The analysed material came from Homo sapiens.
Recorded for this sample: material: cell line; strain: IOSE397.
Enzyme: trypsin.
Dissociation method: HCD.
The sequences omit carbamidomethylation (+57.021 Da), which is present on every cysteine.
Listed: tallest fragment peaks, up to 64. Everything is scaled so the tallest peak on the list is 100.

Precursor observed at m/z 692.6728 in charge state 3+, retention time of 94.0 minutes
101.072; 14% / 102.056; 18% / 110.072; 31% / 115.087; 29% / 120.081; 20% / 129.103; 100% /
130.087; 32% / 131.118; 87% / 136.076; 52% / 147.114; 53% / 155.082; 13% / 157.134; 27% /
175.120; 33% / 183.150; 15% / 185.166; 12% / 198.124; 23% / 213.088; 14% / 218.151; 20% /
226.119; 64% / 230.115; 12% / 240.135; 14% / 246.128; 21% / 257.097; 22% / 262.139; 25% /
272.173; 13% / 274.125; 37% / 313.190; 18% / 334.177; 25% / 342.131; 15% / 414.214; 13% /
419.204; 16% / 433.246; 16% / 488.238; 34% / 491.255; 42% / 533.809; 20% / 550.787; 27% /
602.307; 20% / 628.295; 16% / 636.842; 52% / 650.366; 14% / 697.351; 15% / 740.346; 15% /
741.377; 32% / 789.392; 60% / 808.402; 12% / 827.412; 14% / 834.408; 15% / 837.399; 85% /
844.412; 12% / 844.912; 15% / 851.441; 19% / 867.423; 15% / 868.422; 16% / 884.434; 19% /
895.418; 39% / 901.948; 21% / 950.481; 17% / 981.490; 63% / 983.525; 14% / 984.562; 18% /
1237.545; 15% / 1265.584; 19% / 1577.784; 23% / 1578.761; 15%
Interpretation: LCPQPSKGEELPTYEEAK (prob. 99%)
Monoisotopic mass: 2074.9881 Da; Error: +4.1 ppm; Matched intensity: 40%; Bond coverage: 10 of 17; Taxon: Homo sapiens; Residues whose order the peaks leave open: L1-C2, P3-Q4, P5-S6, T13-E16
Matched peaks:
  101.072 Q immonium
  102.056 E immonium
  129.103 y1-H2O
  130.087 y1-NH3
  136.076 Y immonium
  147.114 y1
  218.151 y2
  246.128 a2
  274.125 b2
  313.190 int PSK
  419.204 y7^2+
  628.295 int PSKGEE
  697.351 y12^2+
  740.346 y6
  789.392 y14^2+
  837.399 y7
  844.412 y15-H2O^2+
  844.912 y15-NH3^2+
  868.422 b8
  901.948 y16^2+
  950.481 y8
  1265.584 y11
  1577.784 y14